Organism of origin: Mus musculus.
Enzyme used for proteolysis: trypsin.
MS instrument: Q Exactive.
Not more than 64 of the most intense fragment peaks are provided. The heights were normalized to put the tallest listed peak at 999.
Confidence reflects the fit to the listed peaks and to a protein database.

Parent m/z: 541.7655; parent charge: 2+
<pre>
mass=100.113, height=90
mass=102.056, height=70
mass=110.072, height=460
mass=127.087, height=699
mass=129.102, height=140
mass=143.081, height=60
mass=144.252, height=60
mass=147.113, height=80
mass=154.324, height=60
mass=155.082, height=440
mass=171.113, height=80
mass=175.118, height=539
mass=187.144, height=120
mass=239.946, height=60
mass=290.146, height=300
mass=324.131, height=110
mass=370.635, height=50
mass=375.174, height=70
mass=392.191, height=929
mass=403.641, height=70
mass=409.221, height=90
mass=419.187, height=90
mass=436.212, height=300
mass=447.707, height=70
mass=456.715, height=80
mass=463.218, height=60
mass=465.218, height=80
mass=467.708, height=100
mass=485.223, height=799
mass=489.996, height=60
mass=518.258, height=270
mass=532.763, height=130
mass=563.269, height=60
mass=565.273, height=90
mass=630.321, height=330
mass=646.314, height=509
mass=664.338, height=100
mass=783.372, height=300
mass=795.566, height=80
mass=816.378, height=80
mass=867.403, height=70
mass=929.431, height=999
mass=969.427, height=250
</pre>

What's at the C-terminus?
Residue: arginine (R).

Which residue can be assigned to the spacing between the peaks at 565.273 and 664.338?
A difference of 99.065 is observed; it matches valine (V), residue mass 99.068.

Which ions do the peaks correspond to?
  102.056 imm E
  110.072 imm H
  171.113 b2
  175.118 y1
  290.146 y2
  324.131 int. GEH
  392.191 y6 2+
  419.187 y3
  447.707 y7-H2O 2+
  456.715 y7 2+
  485.223 y8 2+
  518.258 y4
  532.763 parent-H2O 2+
  565.273 b5
  646.314 y5
  664.338 b6
  783.372 y6
  969.427 y8

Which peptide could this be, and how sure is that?
1) IGEHQVEDR	high

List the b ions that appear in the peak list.
b2, b5 and b6.